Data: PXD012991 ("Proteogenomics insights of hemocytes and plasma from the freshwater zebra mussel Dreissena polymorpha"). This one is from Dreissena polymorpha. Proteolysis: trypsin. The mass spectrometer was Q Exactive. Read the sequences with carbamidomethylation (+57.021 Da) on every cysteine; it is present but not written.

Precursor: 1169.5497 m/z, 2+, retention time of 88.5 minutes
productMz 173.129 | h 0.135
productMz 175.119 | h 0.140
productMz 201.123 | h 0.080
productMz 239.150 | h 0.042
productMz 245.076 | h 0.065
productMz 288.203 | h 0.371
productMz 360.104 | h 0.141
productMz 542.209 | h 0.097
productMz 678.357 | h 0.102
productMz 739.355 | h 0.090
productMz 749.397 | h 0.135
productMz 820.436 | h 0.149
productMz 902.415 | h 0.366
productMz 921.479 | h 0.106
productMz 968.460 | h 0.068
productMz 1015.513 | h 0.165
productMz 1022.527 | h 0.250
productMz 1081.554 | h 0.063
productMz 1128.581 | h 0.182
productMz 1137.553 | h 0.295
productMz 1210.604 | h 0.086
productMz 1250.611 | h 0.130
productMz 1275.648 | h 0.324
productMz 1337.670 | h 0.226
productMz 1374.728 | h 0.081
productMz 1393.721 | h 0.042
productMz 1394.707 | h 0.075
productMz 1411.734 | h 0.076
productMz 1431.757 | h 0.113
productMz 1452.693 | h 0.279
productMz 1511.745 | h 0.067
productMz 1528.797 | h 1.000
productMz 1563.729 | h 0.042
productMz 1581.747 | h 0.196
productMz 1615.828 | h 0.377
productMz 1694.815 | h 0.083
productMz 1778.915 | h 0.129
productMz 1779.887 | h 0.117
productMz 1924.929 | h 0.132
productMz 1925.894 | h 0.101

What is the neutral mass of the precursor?
Taking the proton mass 1.00728 off the m/z and then multiplying by 2 gives 2337.085 Da.

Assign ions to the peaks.
y1 +R	175.119
y5	739.355
y6 +Y	902.415
y7 +I	1015.513
y8 +L	1128.581
y9 +F	1275.648
y10 +V	1374.728
y11 +G	1431.757
y12 +P	1528.797
y13 +S	1615.828
y14 +Y	1778.915
b2 +SI	201.123
y12-NH3	1511.745
b5-H2O	542.209
b14-H2O	1581.747
a2	173.129
int DE	245.076
int DDE	360.104

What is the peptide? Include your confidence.
- SIDDEYSPGVFLIYNWYTR	secure, 99%